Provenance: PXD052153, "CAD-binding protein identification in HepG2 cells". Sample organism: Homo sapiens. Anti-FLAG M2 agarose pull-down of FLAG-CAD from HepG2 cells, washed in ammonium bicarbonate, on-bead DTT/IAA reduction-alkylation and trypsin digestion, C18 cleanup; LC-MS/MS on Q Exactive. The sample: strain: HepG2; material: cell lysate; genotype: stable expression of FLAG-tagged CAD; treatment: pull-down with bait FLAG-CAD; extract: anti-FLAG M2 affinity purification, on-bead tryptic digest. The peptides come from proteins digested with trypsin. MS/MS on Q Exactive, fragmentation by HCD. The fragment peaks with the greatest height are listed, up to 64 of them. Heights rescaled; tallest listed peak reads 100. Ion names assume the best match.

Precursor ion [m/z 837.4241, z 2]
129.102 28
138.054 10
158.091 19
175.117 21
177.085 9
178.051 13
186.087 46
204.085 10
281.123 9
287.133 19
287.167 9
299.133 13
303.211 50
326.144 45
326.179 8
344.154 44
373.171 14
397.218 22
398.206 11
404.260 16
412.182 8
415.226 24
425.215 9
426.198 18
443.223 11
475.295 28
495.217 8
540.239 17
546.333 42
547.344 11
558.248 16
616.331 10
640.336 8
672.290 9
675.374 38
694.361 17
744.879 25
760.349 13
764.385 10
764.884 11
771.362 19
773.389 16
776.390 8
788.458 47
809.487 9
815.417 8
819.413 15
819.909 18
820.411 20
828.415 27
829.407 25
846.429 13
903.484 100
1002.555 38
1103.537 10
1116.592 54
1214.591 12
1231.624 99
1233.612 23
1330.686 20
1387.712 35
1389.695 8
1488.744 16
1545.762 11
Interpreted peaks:
m/z 303.211: y2
m/z 404.260: y3
m/z 475.295: y4
m/z 546.333: y5
m/z 675.374: y6
m/z 788.458: y7
m/z 903.484: y8
m/z 1002.555: y9
m/z 1116.592: y10
m/z 1231.624: y11
m/z 1330.686: y12
m/z 1387.712: y13
m/z 694.361: y13^2
m/z 1488.744: y14
m/z 744.879: y14^2
m/z 1545.762: y15
m/z 773.389: y15^2
m/z 186.087: b2
m/z 287.133: b3
m/z 344.154: b4
m/z 443.223: b5
m/z 558.248: b6
m/z 672.290: b7
m/z 771.362: b8
m/z 129.102: y1-18
m/z 1214.591: y11-17
m/z 764.385: y15-18^2
m/z 764.884: y15-17^2
m/z 326.144: b4-18
m/z 425.215: b5-18
m/z 540.239: b6-18
m/z 158.091: a2
m/z 415.226: a5
m/z 828.415: parent-18^2
m/z 373.171: internal TGVD
Top candidate: (cam)-AGTGVDNVDLEAATRK, probability 85%
Elemental formula: C68H116N22O27 | Calculated monoisotopic mass: 1672.8380 Da | Precursor error: -2.6 ppm | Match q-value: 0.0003 | Taxon: Homo sapiens | Stretches of unproven order: R15-K16